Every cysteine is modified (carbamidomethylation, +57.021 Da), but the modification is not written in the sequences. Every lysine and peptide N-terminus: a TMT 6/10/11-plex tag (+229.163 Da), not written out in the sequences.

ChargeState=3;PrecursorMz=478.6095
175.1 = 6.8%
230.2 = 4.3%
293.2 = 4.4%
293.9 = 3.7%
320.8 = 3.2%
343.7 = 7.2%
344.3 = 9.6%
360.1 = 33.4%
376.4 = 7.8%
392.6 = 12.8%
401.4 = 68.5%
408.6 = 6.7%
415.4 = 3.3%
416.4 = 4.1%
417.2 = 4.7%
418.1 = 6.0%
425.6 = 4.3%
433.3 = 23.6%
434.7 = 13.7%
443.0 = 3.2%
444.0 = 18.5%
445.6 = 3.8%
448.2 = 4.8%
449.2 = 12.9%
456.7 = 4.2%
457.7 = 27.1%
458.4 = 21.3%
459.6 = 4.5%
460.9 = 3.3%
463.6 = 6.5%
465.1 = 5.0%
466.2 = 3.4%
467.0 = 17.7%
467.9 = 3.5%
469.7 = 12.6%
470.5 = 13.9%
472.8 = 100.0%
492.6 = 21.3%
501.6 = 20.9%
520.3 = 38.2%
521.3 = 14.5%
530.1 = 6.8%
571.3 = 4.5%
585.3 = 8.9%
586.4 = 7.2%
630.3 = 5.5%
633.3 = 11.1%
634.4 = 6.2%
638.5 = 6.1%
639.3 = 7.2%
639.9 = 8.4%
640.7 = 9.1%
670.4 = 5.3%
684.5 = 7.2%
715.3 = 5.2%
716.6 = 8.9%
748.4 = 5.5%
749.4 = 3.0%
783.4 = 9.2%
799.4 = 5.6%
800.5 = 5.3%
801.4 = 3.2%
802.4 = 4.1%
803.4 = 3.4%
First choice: FAHTDLSGK
Certainty: near certain, 99%
Calculated mass: 1432.8080 Da
Intensity explained: 48%
Bonds covered: 7 of 8
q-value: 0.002
From protein: Serum amyloid P-component (APCS, P02743)
Protein positions: 18-26
Protein's organism: Homo sapiens
Specificity: one end was not made by the enzyme
Interpreted peaks: 343.7: b4++, 376.4: y1, 401.4: b5++, 433.3: y2, 448.2: b2, 457.7: b6++, 472.8: parent-H2O+++, 501.6: b7++, 520.3: y3, 521.3: y3 isotope, 585.3: b3, 633.3: y4, 748.4: y5, 749.4: y5 isotope, 783.4: b5-H2O

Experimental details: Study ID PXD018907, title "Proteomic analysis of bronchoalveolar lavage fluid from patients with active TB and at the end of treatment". organism=Homo sapiens. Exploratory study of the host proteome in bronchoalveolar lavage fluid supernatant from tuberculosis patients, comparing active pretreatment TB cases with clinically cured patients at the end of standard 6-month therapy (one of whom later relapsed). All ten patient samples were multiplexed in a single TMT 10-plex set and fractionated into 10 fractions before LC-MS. Experimental condition: material: bronchoalveolar lavage fluid supernatant; mixed groups: active TB pretreatment and end of treatment in one TMT set; extract: albumin and IgG depleted, C18 StageTip fractionated peptides; fraction: fraction 5. The protease used was trypsin. Recorded with CID fragmentation (instrument: Orbitrap Fusion Lumos). The fragment scans are low resolution (about ±0.5 m/z).